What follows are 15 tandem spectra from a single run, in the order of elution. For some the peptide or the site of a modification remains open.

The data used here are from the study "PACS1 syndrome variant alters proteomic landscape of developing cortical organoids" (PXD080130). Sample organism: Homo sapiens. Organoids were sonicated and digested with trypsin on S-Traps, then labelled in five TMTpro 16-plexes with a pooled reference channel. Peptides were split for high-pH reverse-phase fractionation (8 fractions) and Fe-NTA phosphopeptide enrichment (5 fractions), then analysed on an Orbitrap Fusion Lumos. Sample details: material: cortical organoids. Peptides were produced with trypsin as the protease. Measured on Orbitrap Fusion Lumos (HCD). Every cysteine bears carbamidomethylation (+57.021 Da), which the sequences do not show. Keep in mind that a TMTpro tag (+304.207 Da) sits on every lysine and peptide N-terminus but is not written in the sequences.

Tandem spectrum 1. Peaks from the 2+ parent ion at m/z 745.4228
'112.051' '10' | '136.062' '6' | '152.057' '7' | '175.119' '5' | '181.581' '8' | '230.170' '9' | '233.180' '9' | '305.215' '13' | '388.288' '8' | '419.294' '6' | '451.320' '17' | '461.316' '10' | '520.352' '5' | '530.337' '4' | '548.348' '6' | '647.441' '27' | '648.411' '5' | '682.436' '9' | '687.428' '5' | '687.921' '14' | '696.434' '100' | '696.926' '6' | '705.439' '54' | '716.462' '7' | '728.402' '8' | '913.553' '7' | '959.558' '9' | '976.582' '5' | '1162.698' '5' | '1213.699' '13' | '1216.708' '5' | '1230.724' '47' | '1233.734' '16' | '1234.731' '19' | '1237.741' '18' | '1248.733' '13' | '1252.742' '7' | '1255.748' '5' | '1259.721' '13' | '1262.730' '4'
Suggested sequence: RSQS[+79.9663]PVK
Confidence in the match: 98%
Runners-up: none
Mods: phosphorylation on S4; Precursor error: -0.0 ppm
Matched peaks: 305.215 = tag ion; 451.320 = y1; 461.316 = b1; 520.352 = a2; 530.337 = b2-H2O; 548.348 = b2; 647.441 = y3; 648.411 = a3; 696.434 = prec-H3PO4++; 716.462 = y4-H3PO4

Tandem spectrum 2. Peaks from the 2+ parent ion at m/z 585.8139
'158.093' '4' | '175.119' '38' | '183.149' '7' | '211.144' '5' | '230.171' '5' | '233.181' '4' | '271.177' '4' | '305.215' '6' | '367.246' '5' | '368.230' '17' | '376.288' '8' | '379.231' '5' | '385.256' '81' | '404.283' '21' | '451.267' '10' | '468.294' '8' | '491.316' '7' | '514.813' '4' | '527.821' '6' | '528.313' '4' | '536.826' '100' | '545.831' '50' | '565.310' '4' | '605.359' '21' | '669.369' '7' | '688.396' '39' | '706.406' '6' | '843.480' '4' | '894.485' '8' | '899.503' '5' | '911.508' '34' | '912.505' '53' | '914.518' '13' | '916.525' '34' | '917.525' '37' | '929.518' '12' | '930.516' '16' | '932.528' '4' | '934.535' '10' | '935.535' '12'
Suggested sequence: VSNT[+79.9663]PLR
Confidence in the match: 99%
Runners-up: none
Mods: phosphorylation on T4; Precursor error: +0.2 ppm
Matched peaks: 158.093 = y1-NH3; 175.119 = y1; 183.149 = internal PL-CO; 211.144 = internal PL; 271.177 = y2-NH3; 305.215 = tag ion; 367.246 = y3-H2O; 368.230 = y3-NH3; 376.288 = a1; 385.256 = y3; 404.283 = b1; 468.294 = y4-H3PO4; 491.316 = b2; 536.826 = prec-H3PO4++; 605.359 = b3; 669.369 = y6-H3PO4; 688.396 = b4-H3PO4

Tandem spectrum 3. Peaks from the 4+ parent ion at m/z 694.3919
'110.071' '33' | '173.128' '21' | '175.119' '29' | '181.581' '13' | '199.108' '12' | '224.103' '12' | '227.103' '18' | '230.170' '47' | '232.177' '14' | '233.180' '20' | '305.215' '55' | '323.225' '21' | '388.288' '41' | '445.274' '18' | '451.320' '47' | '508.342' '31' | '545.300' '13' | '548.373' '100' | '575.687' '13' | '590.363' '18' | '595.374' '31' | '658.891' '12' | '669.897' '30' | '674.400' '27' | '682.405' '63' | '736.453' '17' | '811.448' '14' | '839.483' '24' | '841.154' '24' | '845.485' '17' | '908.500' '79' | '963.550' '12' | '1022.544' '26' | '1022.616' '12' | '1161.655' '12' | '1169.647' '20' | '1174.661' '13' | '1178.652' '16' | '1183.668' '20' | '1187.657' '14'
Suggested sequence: KTSS[+79.9663]EKVNPESSGK
Confidence in the match: 45%
Runners-up: KTS[+79.9663]SEKVNPESSGK (35%); KT[+79.9663]SSEKVNPESSGK (20%)
Matched peaks, taking the likeliest candidate: 305.215 = tag ion; 451.320 = y1; 508.342 = y2; 595.374 = y3; 669.897 = prec-H3PO4++++; 682.405 = y4; 811.448 = y5; 908.500 = y6; 1022.544 = y7

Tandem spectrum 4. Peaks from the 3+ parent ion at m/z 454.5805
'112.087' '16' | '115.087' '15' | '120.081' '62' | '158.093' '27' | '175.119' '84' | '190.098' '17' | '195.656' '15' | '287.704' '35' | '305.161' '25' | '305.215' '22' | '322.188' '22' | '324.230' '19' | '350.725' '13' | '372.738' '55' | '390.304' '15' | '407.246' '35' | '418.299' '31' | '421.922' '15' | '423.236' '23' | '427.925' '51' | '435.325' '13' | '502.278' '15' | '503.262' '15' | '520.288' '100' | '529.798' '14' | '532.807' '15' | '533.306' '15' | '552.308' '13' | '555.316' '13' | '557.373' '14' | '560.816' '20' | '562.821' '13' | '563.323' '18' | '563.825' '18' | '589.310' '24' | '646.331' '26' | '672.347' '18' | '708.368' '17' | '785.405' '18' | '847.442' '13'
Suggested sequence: IRTS[+79.9663]PTFR
Confidence in the match: 98%
Runners-up: none
Mods: phosphorylation on S4; Precursor error: +0.6 ppm
Matched peaks: 112.087 = immonium R-NH3; 120.081 = immonium F; 158.093 = y1-NH3; 175.119 = y1; 287.704 = b2++; 305.161 = y2-NH3; 305.215 = tag ion; 322.188 = y2; 372.738 = b4-H3PO4++; 390.304 = a1; 418.299 = b1; 421.922 = prec-H3PO4+++; 423.236 = y3; 502.278 = y4-H2O; 503.262 = y4-NH3; 520.288 = y4; 557.373 = b2-NH3; 589.310 = y5-H3PO4

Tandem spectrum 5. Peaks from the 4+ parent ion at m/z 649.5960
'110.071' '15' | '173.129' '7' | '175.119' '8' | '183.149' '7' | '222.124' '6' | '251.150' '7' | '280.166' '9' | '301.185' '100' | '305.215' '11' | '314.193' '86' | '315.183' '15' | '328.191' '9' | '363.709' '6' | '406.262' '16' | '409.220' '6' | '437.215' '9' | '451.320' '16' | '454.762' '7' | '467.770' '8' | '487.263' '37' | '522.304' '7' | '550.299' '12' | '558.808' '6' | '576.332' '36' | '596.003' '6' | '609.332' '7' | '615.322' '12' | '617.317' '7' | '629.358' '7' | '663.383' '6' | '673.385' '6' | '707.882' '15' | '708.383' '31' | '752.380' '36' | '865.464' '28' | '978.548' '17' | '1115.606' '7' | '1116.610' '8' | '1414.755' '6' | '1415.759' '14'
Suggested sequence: TTS[+79.9663]PPLSIPTTHLIHQPAGSR
Confidence in the match: 80%
Runners-up: TT[+79.9663]SPPLSIPTTHLIHQPAGSR (20%)
Matched peaks, taking the likeliest candidate: 110.071 = immonium H; 175.119 = y1; 305.215 = tag ion; 406.262 = b1; 437.215 = internal PTTH; 487.263 = y5; 550.299 = internal PTTHL; 576.332 = b3-H3PO4; 615.322 = y6; 663.383 = internal PTTHLI; 673.385 = b4-H3PO4; 707.882 = y13++; 752.380 = y7; 865.464 = y8; 978.548 = y9; 1115.606 = y10; 1116.610 = y10 isotope; 1414.755 = y13

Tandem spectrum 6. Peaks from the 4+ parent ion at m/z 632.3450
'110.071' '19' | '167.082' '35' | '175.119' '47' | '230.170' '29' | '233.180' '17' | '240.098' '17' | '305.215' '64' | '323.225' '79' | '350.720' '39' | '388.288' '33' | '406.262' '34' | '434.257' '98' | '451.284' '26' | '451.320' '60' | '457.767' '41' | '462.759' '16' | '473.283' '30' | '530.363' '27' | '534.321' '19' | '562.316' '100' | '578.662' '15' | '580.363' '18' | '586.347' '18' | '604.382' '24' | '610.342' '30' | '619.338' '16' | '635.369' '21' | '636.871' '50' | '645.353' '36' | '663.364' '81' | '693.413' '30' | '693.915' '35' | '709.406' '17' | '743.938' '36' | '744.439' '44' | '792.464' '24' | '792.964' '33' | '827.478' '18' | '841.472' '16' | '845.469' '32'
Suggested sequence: EDLARAT[+79.9663]LITITNNIGSIAR
Confidence in the match: 50%
Runners-up: EDLARATLITITNNIGS[+79.9663]IAR (15%); EDLARATLIT[+79.9663]ITNNIGSIAR (10%); EDLARATLITIT[+79.9663]NNIGSIAR (10%)
Matched peaks, taking the likeliest candidate: 175.119 = y1; 305.215 = tag ion; 406.262 = a1; 434.257 = b1; 635.369 = b9-H3PO4++; 636.871 = y12++; 693.413 = y13++; 693.915 = y13++ isotope; 792.964 = b12-H3PO4++

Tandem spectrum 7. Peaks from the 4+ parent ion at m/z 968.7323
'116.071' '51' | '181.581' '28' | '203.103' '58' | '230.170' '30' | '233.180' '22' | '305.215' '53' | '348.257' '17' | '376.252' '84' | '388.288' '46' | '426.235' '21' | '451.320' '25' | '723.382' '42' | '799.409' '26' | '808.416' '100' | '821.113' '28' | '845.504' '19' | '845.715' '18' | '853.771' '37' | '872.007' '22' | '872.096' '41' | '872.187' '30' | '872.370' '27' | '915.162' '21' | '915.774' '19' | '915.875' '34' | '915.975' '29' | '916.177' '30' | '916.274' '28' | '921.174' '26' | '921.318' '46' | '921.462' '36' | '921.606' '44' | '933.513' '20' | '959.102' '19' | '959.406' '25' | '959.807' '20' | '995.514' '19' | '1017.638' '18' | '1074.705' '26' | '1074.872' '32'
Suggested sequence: APTTVEDRVGDST[+79.9663]PVSEKPVSAAVDANASESP
Confidence in the match: 25%
Runners-up: APT[+79.9663]TVEDRVGDSTPVSEKPVSAAVDANASESP (15%); APTT[+79.9663]VEDRVGDSTPVSEKPVSAAVDANASESP (10%); APTTVEDRVGDS[+79.9663]TPVSEKPVSAAVDANASESP (5%); other (45%)
Matched peaks, taking the likeliest candidate: 116.071 = y1; 203.103 = y2; 305.215 = tag ion; 348.257 = a1; 376.252 = b1; 426.235 = internal PVSAA; 723.382 = b11++; 808.416 = b13-H3PO4++; 845.504 = internal PVSEK; 872.370 = y9-NH3

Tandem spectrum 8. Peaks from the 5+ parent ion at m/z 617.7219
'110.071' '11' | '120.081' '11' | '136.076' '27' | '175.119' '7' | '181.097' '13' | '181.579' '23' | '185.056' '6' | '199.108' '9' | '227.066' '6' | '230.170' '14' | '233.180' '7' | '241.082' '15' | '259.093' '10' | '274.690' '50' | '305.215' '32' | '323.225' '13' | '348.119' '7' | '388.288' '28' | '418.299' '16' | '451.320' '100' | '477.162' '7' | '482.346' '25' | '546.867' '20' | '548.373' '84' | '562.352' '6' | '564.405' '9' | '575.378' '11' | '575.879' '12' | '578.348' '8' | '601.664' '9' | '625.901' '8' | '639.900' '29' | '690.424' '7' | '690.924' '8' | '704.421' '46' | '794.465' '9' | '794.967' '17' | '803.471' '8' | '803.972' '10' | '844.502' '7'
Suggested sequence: LLKEGEEPTVY[+79.9663]SDEEEPK
Confidence in the match: 55%
Runners-up: LLKEGEEPTVYS[+79.9663]DEEEPK (30%); LLKEGEEPT[+79.9663]VYSDEEEPK (10%)
Matched peaks, taking the likeliest candidate: 136.076 = immonium Y; 181.097 = internal PT-H2O; 199.108 = internal PT; 241.082 = internal EE-H2O; 259.093 = internal EE; 274.690 = y2++; 305.215 = tag ion; 418.299 = b1; 451.320 = y1; 482.346 = b3++; 546.867 = b4++; 548.373 = y2; 562.352 = internal KE; 575.378 = b5++; 575.879 = b5++ isotope; 639.900 = b6++; 704.421 = b7++; 794.465 = b9-H2O++; 794.967 = b9-H2O++ isotope; 803.471 = b9++; 803.972 = b9++ isotope

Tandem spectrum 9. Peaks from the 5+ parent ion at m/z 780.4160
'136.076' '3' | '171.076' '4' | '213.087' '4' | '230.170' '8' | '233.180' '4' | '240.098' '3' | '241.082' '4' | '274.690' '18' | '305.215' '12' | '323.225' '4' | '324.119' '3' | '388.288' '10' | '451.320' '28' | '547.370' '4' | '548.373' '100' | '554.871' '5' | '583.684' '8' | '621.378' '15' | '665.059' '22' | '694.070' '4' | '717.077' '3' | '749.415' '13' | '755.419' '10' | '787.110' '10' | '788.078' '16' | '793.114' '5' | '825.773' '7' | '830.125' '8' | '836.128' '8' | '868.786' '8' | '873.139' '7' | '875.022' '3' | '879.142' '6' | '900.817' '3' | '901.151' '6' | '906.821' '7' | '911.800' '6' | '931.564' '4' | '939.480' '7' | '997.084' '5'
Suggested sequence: KSFSKEELMSSDLEETAGS[+79.9663]TSIPK
Confidence in the match: 20%
Runners-up: KSFSKEELMSSDLEETAGST[+79.9663]SIPK (15%); KSFSKEELMSSDLEETAGSTS[+79.9663]IPK (15%); KSFSKEELMSS[+79.9663]DLEETAGSTSIPK (15%); other (35%)
Matched peaks, taking the likeliest candidate: 274.690 = y2++; 305.215 = tag ion; 451.320 = y1; 548.373 = y2; 583.684 = b7+++; 621.378 = b8+++; 665.059 = b9+++; 694.070 = b10+++; 875.022 = b7++; 931.564 = b8++; 997.084 = b9++

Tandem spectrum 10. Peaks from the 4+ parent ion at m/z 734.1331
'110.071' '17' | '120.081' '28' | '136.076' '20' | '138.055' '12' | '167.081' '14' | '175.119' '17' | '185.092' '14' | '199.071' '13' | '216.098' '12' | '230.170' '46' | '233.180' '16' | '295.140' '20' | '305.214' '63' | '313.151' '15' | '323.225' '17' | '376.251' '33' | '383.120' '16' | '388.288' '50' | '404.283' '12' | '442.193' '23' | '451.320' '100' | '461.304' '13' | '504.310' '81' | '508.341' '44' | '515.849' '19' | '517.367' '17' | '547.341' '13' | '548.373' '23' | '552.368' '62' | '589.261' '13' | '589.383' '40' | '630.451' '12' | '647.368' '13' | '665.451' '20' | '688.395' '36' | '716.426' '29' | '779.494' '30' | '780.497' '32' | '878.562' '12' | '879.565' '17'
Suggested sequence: AQPSSS[+79.9663]EDELDNVFFKK
Confidence in the match: 55%
Runners-up: AQPSS[+79.9663]SEDELDNVFFKK (30%); other (15%)
Matched peaks, taking the likeliest candidate: 120.081 = immonium F; 295.140 = internal QPS-H2O; 305.214 = tag ion; 313.151 = internal QPS; 376.251 = b1; 451.320 = y1; 504.310 = b2; 515.849 = y3++; 589.383 = y4++; 688.395 = b4

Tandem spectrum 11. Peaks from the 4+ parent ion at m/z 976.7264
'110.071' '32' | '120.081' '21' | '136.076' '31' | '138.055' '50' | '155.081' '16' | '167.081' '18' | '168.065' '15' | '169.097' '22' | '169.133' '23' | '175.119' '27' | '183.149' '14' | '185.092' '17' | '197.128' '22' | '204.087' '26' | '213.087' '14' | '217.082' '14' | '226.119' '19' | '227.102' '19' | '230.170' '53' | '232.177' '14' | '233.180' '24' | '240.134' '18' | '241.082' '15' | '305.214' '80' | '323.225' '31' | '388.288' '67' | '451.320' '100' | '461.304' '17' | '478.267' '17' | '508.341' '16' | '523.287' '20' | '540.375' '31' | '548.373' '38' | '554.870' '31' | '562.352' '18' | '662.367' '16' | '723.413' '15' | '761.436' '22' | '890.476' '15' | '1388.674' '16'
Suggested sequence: EEVVEQGELNATEEVWIPGEGHPES[+79.9663]PEPK
Confidence in the match: 55%
Runners-up: EEVVEQGELNAT[+79.9663]EEVWIPGEGHPESPEPK (5%); other (40%)
Matched peaks, taking the likeliest candidate: 110.071 = immonium H; 305.214 = tag ion; 451.320 = y1; 548.373 = y2; 662.367 = b3; 761.436 = b4; 890.476 = b5

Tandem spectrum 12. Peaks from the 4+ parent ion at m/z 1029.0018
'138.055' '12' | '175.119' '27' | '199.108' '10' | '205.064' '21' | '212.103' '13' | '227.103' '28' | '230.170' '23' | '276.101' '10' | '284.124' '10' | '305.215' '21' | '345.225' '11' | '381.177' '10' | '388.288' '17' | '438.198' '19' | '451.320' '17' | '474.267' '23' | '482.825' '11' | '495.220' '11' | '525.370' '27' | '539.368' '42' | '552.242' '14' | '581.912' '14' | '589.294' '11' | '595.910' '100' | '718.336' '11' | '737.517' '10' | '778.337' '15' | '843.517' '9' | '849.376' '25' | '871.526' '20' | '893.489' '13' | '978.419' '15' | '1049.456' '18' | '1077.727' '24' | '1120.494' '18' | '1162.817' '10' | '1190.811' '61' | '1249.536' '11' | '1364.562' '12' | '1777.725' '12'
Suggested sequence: KLGGLLPPGGEGGPEATVVS[+79.9663]DEDEAAEMEDEAVR
Confidence in the match: 55%
Runners-up: KLGGLLPPGGEGGPEAT[+79.9663]VVSDEDEAAEMEDEAVR (35%)
Matched peaks, taking the likeliest candidate: 175.119 = y1; 199.108 = internal PE-CO; 212.103 = internal PGG; 227.103 = internal PE; 284.124 = internal GPE; 305.215 = tag ion; 345.225 = y3; 438.198 = internal PPGGE; 474.267 = y4; 482.825 = b4++; 495.220 = internal PPGGEG; 539.368 = b5++; 552.242 = y10-NH3++; 589.294 = y5; 595.910 = b6++; 718.336 = y6; 737.517 = b1; 849.376 = y7; 871.526 = b13++; 978.419 = y8; 1049.456 = y9; 1077.727 = b5; 1120.494 = y10; 1162.817 = a6; 1190.811 = b6; 1249.536 = y11; 1364.562 = y12

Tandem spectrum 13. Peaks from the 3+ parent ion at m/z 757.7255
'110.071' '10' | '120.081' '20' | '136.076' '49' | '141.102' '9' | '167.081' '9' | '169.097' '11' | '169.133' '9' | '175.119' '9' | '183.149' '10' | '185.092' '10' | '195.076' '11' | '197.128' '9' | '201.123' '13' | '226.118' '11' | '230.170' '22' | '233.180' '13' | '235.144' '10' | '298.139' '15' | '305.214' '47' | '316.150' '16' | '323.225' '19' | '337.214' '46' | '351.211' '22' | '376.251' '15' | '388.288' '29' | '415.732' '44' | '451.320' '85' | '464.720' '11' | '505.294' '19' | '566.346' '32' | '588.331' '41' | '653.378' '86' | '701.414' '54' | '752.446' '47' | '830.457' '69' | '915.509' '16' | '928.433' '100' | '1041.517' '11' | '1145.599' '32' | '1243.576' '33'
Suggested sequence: AET[+79.9663]LELSDLYVSDK
Confidence in the match: 99%
Runners-up: none
Mods: phosphorylation on T3; Precursor error: -1.5 ppm
Matched peaks: 136.076 = immonium Y; 201.123 = internal LS; 298.139 = internal LSD-H2O; 305.214 = tag ion; 316.150 = internal LSD; 376.251 = b1; 451.320 = y1; 505.294 = b2; 566.346 = y2; 588.331 = b3-H3PO4; 653.378 = y3; 701.414 = b4-H3PO4; 752.446 = y4; 830.457 = b5-H3PO4; 915.509 = y5; 928.433 = b5; 1041.517 = b6; 1145.599 = b8-H3PO4; 1243.576 = b8

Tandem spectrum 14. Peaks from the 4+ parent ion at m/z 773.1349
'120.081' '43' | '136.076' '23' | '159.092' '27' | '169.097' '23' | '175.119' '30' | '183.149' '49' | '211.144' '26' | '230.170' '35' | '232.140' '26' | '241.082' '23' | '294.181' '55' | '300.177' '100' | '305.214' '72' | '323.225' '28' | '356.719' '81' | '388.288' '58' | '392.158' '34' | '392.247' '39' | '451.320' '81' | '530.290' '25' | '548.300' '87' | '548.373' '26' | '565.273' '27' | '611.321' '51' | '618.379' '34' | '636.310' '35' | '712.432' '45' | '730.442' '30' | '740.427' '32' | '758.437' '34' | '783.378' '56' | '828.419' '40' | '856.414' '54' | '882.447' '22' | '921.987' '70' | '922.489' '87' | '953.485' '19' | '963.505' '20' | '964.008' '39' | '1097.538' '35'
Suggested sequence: SSS[+79.9663]PIPLT[+79.9663]PSKEGSAVFAGFEGR
Confidence in the match: 85%
Runners-up: SS[+79.9663]SPIPLT[+79.9663]PSKEGSAVFAGFEGR (10%)
Mods: phosphorylation on S3 and phosphorylation on T8; Precursor error: -2.1 ppm
Matched peaks, taking the likeliest candidate: 120.081 = immonium F; 175.119 = y1; 232.140 = y2; 305.214 = tag ion; 392.158 = internal PLT[+79.9663]; 392.247 = b1; 548.300 = b3-H3PO4; 565.273 = y5; 636.310 = y6; 758.437 = b5-H3PO4; 783.378 = y7; 828.419 = a5; 856.414 = b5; 882.447 = y8; 921.987 = y15++; 922.489 = y15++ isotope; 963.505 = y16-H3PO4++; 964.008 = y16-H3PO4++ isotope; 1097.538 = y11

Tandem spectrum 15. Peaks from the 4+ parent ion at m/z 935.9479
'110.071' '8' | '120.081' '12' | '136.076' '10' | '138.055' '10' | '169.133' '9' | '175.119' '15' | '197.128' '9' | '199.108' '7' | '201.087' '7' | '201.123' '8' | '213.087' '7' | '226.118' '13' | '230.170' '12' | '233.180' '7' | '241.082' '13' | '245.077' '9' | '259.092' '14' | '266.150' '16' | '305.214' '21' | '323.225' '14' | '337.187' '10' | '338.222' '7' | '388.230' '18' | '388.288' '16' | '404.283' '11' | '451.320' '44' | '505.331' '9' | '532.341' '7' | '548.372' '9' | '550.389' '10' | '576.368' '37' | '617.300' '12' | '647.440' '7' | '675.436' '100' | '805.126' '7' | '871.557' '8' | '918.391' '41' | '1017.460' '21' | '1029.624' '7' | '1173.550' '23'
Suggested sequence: VTAVPVSAADS[+79.9663]TEELAEVEEGVGVVGEDNDAAAR
Confidence in the match: 50%
Runners-up: VTAVPVSAADST[+79.9663]EELAEVEEGVGVVGEDNDAAAR (25%); VTAVPVS[+79.9663]AADSTEELAEVEEGVGVVGEDNDAAAR (10%)
Matched peaks, taking the likeliest candidate: 169.133 = internal VP-CO; 175.119 = y1; 197.128 = internal VP; 201.087 = internal AE; 241.082 = internal EE-H2O; 245.077 = internal ED; 259.092 = internal EE; 305.214 = tag ion; 388.230 = y4; 404.283 = b1; 505.331 = b2; 548.372 = a3; 576.368 = b3; 617.300 = y6; 647.440 = a4; 675.436 = b4; 871.557 = b6; 918.391 = y9; 1017.460 = y10; 1029.624 = b8; 1173.550 = y12